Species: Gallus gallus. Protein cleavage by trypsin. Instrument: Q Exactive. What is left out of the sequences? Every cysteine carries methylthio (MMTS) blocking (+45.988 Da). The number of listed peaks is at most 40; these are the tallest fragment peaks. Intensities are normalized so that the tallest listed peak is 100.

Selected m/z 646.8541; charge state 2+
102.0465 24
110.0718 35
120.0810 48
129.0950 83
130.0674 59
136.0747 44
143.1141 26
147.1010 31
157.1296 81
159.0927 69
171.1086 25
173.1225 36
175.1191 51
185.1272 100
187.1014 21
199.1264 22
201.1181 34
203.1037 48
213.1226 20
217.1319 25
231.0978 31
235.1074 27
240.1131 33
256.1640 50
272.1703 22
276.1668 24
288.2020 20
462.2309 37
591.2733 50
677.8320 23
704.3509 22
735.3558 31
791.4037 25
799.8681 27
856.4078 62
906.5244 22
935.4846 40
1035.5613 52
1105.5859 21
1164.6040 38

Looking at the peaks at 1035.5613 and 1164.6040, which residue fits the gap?
The gap comes to 129.0427. The residue that fits is glutamate (E), residue mass 129.0426.

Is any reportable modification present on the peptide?
No reportable modification.

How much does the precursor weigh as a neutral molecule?
1291.694 Da, the result of (m/z minus 1.00728) times 2.

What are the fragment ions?
120.0810 (immonium F); 175.1191 (y1); 272.1703 (y2); 906.5244 (y7); 1035.5613 (y8); 1164.6040 (y9)

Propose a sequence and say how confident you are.
KEENFIFIPR, very high

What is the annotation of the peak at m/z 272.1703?
The ion observed at m/z 272.1703 is y2. It represents the last 2 residues (PR), charge 1+.